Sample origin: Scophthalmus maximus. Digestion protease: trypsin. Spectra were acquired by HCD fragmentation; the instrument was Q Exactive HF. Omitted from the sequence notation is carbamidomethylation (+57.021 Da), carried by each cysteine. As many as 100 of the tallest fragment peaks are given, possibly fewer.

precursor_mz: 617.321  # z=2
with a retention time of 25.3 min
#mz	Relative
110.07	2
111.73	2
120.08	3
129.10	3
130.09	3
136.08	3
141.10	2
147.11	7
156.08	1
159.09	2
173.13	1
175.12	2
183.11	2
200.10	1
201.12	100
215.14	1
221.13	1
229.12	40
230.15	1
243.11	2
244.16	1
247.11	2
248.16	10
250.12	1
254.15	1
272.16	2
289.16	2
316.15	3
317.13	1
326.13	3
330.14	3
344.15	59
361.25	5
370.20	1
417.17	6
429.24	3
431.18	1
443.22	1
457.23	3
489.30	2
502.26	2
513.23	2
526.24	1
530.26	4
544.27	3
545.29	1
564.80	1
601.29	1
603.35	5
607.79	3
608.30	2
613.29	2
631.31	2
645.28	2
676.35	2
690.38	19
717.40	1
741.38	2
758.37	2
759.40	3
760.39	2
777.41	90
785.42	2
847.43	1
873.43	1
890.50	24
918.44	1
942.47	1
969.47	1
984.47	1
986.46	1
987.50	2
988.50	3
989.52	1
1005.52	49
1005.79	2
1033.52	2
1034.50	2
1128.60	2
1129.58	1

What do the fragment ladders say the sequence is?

Taking the precursor at m/z 617.321 with its charge of 2+, we get a neutral mass of 1232.627 Da.

y ladder from the C-terminus, baseline water + proton = 19.018:
y1 147.11: +128.09 = K
y2 248.16: +101.05 = T
y3 361.25: +113.09 = L/I
y4 489.30: +128.05 = Q
y5 603.35: +114.05 = N
y6 690.38: +87.03 = S
y7 777.41: +87.03 = S
y8 890.50: +113.09 = L/I
y9 1005.52: +115.02 = D
How far from the last y ion to MH+? 228.11 = a mass that would fit D + L/I, or E + V

b ions read from the N-terminal end; the starting point is a proton (1.007):
b2 229.12: +228.11 = a mass that would fit D + L/I, or E + V, or M + P
b3 344.15: +115.03 = D
b4 457.23: +113.08 = L/I

From these steps alone: [228.11]DLSSNQLTK. Leu and Ile weigh the same, so both are written L.

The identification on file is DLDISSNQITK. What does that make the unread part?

DL accounts for the 228.11 gap (calc. 228.111).
Its calculated mass is 1232.625 Da, and the precursor gives 1232.627.

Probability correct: 99%
Explained peaks: 129.10 [y_1-H2O]; 130.09 [y_1-NH3]; 147.11 [y_1]; 201.12 [a_2]; 215.14 [IT internal]; 229.12 [b_2]; 230.15 [y_2-H2O]; 243.11 [NQ internal]; 248.16 [y_2]; 316.15 [a_3]; 326.13 [b_3-H2O]; 330.14 [SNQ internal]; 344.15 [b_3]; 361.25 [y_3]; 417.17 [SSNQ internal]; 429.24 [a_4]; 443.22 [SNQI internal]; 457.23 [b_4]; 489.30 [y_4]; 603.35 [y_5]; 613.29 [b_6-H2O]; 690.38 [y_6]; 759.40 [y_7-H2O]; 760.39 [y_7-NH3]; 777.41 [y_7]; 890.50 [y_8]; 988.50 [y_9-NH3]; 1005.52 [y_9]